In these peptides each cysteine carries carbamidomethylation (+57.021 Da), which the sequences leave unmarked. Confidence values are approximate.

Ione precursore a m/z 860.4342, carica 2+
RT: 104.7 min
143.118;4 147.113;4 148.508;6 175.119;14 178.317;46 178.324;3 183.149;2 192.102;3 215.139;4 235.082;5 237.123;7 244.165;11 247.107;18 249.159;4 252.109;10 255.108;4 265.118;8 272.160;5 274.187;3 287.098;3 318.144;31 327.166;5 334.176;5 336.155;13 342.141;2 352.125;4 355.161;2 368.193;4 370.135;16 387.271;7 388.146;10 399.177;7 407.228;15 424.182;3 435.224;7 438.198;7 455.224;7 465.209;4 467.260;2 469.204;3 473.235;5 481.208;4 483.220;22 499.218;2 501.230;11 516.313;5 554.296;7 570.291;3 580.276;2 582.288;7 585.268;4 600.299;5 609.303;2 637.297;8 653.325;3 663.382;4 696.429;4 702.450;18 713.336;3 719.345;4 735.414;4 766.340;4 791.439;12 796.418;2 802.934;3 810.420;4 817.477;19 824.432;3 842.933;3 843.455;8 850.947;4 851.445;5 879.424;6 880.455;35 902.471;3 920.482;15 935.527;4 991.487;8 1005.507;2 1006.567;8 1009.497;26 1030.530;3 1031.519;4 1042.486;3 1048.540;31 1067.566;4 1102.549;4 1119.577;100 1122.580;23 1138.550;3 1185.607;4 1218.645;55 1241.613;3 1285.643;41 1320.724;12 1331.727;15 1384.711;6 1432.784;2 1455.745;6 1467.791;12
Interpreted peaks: 147.11: y1+; 244.17: y2+; 407.23: y3+; 554.30: y4+; 880.46: y7+; 1009.50: y8+; 1122.58: y9+; 1285.64: y10+; 1384.71: y11+; 1455.75: y12+; 265.12: b2+; 336.16: b3+; 435.22: b4+; 991.49: y8-H2O+; 247.11: b2-H2O+; 318.14: b3-H2O+; 580.28: b5-H2O+; 237.12: a2+; 272.16: int(TAV); 327.17: int(PTQ); 334.18: int(AVY); 637.30: int(PTQFY)
Call: YTAVYIEPTQFYPK [very strong]
Modifications: none
Chemical formula: C84H118N16O23
Calculated mass: 1718.8556 Da
Precursor error: -1.0 ppm
Another precursor seems to contribute: DGGGTLVAQEQFELVR/2 at m/z 859.94, with 175.12: y1+; 274.19: y2+; 287.10: b4+; 387.27: y3+; 388.15: b5+; 501.23: b6+; 516.31: y4+; 600.30: b7+; 663.38: y5+; 791.44: y6+; 920.48: y7+; 1048.54: y8+; 1119.58: y9+; 1218.65: y10+; 1331.73: y11+; 1432.78: y12+

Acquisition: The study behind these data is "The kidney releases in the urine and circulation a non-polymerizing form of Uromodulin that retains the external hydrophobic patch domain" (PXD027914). Experimental condition: organism: Homo sapiens; method: Orbitrap Fusion Lumos, trypsin digest, EThcD. Enzyme used for proteolysis: trypsin. The spectra were recorded with HCD fragmentation.